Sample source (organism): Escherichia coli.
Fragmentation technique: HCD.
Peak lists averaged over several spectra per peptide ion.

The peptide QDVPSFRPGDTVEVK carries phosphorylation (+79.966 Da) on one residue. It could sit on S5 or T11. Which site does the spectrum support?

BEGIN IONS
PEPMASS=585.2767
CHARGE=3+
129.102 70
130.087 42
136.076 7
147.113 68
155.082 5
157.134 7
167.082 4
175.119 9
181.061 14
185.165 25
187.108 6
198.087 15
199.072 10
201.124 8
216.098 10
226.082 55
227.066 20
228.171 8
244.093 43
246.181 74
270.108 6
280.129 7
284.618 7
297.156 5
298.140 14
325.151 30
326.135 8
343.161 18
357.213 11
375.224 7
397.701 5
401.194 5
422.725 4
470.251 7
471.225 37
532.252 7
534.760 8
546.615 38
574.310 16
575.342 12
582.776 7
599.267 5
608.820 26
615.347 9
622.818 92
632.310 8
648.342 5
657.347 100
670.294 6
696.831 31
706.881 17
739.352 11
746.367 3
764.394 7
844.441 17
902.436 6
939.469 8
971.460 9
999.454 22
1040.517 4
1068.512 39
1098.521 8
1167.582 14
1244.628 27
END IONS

The modification lies on S5, hence QDVPS(+79.97)FRPGDTVEVK. S5 fits y10++ at 574.310, y5 at 575.342 and y8 at 844.441; the alternative, T11, fails to.

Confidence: high, 99%
Peak annotations: y1-H2O (129.102), y1-NH3 (130.087), y1 (147.113), internal PG (155.082), internal TV (201.124), a2 (216.098), b2-H2O (226.082), b2-NH3 (227.066), y2-H2O (228.171), b2 (244.093), y2 (246.181), internal PGD (270.108), b3-H2O (325.151), b3-NH3 (326.135), b3 (343.161), y3-H2O (357.213), y3 (375.224), y8++ (422.725), y12+++ (471.225), y10++ (574.310), y5 (575.342), internal PGDTVE (599.267), y11-H3PO4++ (608.820), y12-H3PO4++ (657.347), y13-H3PO4++ (706.881), y14-H3PO4++ (764.394), y8 (844.441)